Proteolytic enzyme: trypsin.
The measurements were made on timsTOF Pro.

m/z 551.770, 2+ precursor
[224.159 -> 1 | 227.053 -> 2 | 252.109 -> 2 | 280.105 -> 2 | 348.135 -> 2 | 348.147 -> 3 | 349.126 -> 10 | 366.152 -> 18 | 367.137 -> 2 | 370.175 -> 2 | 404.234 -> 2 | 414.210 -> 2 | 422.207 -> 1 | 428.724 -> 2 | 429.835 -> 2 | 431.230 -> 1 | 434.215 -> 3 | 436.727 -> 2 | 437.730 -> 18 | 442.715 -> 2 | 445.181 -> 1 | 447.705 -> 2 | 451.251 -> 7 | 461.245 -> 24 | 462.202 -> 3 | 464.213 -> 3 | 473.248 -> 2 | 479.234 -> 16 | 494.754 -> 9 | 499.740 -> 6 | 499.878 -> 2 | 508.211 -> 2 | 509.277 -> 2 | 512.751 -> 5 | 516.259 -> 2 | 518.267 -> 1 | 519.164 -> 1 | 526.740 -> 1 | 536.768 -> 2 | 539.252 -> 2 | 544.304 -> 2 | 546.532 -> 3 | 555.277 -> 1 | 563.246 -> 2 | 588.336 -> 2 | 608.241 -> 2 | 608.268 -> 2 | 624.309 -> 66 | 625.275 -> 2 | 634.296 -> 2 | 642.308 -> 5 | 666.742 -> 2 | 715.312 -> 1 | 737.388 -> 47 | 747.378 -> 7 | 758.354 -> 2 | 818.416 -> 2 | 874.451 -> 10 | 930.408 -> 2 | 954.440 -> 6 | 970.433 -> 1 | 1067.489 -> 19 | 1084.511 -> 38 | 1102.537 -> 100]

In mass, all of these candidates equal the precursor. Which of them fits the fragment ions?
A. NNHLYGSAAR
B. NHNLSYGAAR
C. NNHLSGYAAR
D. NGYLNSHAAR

A.

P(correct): 99%
Assignments: {"p": 1102.54, "y6": 624.31, "y7": 737.39, "y5": 461.25, "b3": 366.15, "y8(2+)": 437.73, "b4": 479.23, "y8": 874.45, "b3-NH3": 349.13, "y9(2+)": 494.75, "b5": 642.31, "b4-NH3": 462.20, "b3-H2O": 348.15, "y8-H2O(2+)": 428.72, "int(HLY)": 414.21, "b5-NH3": 625.28, "int(NH)": 252.11}